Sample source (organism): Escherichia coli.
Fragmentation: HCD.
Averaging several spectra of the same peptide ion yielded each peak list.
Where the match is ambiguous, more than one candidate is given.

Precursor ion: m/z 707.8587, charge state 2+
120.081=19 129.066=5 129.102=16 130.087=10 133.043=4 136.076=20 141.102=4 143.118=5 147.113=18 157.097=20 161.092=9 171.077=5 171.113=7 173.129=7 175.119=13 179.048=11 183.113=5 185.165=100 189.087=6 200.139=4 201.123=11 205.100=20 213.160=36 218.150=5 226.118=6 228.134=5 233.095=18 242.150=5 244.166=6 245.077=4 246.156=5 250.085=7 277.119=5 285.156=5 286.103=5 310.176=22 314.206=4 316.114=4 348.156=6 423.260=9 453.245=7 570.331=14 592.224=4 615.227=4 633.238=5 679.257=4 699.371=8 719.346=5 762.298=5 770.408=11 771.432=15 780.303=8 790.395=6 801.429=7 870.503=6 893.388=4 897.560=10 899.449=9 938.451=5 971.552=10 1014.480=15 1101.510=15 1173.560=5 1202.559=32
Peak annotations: 120.081: F immonium; 129.102: y(1)-18; 130.087: y(1)-17; 136.076: Y immonium; 147.113: y(1); 161.092: TS-28 internal; 171.077: TS-18 internal; 173.129: VT-28 internal; 183.113: VT-18 internal; 185.165: a(2); 189.087: TS internal; 201.123: VT internal; 213.160: b(2); 245.077: DE internal; 277.119: EF internal; 310.176: y(2); 314.206: b(3); 316.114: DEA internal; 348.156: AEF internal; 423.260: y(3); 570.331: y(4); 699.371: y(5); 770.408: y(6); 899.449: y(7); 1014.480: y(8); 1101.510: y(9); 1202.559: y(10)
Sequence: LVTSDEAEFIYK
Confidence in the match: confident
PTMs: none; Matched intensity: 61%; Bond coverage: 10 of 11; Order not shown by the fragments: L1-V2